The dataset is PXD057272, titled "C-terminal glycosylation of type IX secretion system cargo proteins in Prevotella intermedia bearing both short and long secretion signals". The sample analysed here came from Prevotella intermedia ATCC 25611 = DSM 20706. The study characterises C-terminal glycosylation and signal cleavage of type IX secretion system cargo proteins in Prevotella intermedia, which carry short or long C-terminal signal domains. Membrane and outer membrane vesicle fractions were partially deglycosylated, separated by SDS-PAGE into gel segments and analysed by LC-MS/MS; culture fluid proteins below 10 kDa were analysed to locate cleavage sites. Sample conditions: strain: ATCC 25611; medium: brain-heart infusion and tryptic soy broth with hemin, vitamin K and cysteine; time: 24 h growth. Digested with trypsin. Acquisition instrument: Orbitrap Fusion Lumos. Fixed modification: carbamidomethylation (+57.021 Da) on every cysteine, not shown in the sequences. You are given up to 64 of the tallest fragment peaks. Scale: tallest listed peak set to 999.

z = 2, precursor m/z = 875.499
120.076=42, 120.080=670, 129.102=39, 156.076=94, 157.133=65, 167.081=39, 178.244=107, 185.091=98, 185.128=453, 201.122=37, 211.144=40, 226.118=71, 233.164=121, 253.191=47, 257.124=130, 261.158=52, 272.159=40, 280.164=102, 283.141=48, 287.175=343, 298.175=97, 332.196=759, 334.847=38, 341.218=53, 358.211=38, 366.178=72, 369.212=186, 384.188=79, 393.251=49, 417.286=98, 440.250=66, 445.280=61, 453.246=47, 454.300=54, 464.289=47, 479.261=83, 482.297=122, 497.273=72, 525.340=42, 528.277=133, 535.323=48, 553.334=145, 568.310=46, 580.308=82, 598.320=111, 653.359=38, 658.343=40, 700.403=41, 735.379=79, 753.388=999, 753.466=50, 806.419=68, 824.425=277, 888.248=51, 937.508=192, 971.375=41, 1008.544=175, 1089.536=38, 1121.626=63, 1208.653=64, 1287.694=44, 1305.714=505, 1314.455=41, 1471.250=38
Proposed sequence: LAFLPSLALAPQGTITH (0.99)
Calculated mass: 1748.9825 Da | Bond coverage: 12 of 16 | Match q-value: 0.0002 | Measured neutral mass: 1748.983 Da | Peptide ends: one end was not made by the enzyme
Ions assigned: 156.08 y1+, 257.12 y2+, 528.28 y5+, 753.39 y7+, 824.43 y8+, 937.51 y9+, 1008.54 y10+, 1121.63 y11+, 1208.65 y12+, 1305.71 y13+, 653.36 y13++, 185.13 b2+, 332.20 b3+, 445.28 b4+, 453.25 y4-H2O+, 735.38 y7-H2O+, 806.42 y8-H2O+, 1287.69 y13-H2O+, 157.13 a2+, 417.29 a4+, 167.08 int(PS-H2O), 185.09 int(PS), 201.12 int(SL), 211.14 int(LP), 226.12 int(PQ), 233.16 int(FL-CO), 261.16 int(FL), 272.16 int(SLA), 280.16 int(LPS-H2O), 283.14 int(PQG), 298.18 int(LPS), 358.21 int(FLP), 369.21 int(PSLA), 384.19 int(PQGT), 482.30 int(PSLAL), 497.27 int(PQGTI), 553.33 int(PSLALA), 598.32 int(PQGTIT), 120.08 imm F